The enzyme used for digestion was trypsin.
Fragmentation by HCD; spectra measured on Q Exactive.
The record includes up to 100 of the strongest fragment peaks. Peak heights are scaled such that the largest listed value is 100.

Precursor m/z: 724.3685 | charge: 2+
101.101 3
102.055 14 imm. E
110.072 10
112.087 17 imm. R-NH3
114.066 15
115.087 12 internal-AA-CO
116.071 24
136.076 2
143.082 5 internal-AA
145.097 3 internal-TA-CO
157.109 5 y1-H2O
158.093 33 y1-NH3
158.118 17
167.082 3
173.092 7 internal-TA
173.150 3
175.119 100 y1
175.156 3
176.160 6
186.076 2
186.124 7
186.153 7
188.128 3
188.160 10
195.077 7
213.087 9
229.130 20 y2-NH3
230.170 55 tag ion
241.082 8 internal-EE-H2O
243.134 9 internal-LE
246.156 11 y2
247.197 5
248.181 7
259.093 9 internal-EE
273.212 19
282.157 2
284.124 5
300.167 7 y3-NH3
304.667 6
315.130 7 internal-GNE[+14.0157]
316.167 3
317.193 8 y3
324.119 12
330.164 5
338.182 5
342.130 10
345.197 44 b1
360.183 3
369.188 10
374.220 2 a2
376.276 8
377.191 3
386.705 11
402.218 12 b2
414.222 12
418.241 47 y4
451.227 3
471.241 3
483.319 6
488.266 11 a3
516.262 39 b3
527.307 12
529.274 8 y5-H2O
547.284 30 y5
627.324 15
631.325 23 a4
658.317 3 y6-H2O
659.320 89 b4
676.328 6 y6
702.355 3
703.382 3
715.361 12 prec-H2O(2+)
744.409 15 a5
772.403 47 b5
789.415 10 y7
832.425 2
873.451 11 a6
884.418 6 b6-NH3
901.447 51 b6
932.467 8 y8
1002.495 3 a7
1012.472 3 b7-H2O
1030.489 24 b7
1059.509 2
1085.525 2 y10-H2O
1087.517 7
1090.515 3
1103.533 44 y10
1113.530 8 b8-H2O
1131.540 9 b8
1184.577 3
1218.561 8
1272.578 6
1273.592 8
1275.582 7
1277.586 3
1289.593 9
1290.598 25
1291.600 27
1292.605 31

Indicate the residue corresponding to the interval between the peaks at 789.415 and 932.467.
The step is 143.052; glutamate (E) with methylation has residue mass 143.058 and matches it.

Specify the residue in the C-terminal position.
The residue is arginine (R).

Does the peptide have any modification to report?
Yes. Mods: a TMT 6/10/11-plex tag on the N-terminus and methylation on E4.

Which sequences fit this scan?
[+229.1629]-DGNE[+14.0157]LEETAAR
Match probability: 0.90

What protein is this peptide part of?
Titin (Ttn, A2ASS6), residues 26533 to 26543.

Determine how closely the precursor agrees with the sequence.
The computed m/z is 724.3649; the error is therefore +4.9 ppm.